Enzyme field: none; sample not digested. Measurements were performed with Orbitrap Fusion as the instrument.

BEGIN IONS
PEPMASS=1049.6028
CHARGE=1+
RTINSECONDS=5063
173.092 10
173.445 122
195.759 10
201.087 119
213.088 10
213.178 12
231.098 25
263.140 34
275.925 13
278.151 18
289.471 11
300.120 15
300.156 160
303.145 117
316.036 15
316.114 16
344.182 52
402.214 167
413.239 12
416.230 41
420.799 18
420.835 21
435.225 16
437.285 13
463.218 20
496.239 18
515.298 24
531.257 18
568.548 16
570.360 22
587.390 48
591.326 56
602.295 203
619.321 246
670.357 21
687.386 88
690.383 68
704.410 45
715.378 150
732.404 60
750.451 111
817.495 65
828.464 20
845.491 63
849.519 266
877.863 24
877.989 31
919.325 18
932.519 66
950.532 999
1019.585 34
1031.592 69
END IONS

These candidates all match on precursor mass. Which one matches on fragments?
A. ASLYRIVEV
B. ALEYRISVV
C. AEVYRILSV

C, namely AEVYRILSV. Matched b and y ions: 4 for A, 1 for B and 10 for C.

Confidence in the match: 0.99
Matched peaks: 587.390 (y5); 750.451 (y6); 849.519 (y7); 201.087 (b2); 300.156 (b3); 463.218 (b4); 619.321 (b5); 732.404 (b6); 845.491 (b7); 932.519 (b8); 570.360 (y5-NH3); 602.295 (b5-NH3); 715.378 (b6-NH3); 828.464 (b7-NH3); 173.092 (a2); 435.225 (a4); 591.326 (a5); 704.410 (a6); 817.495 (a7); 1031.592 (precursor-H2O); 263.140 (int(VY))